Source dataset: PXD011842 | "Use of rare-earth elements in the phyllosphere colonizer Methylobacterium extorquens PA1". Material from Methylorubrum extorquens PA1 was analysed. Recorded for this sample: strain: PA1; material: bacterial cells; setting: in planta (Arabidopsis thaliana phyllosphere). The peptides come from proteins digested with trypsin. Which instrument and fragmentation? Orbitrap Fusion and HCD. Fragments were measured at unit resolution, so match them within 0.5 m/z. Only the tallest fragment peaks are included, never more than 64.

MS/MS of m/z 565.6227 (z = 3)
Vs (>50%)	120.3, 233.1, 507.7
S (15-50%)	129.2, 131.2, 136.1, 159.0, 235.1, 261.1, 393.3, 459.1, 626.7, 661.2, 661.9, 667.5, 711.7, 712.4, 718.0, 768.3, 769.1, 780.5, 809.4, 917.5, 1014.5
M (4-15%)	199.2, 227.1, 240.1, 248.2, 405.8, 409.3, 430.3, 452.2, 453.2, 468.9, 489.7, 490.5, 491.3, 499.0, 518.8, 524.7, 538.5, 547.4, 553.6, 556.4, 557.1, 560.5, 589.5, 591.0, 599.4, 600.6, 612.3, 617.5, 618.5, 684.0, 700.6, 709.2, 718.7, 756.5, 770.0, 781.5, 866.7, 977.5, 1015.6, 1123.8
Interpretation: FILSGYPHLEEAYR (confidence 99%)
PTMs: none; Molecular formula: C80H115N19O22; Error: -0.1 ppm; Explained intensity: 48%; Bond coverage: 8 of 13; From protein: Alkanesulfonate monooxygenase (ssuD, B7KX11)
Peak annotations: y3 409.3, y4 538.5, y5 667.5, y6 780.5, y7 917.5, y8 1014.5, y8++ 507.7, y9++ 589.5, y12++ 718.0, b2 261.1, b2++ 131.2, a2 233.1, F immonium 120.3, Y immonium 136.1, y6 M+1 781.5, y8 M+1 1015.6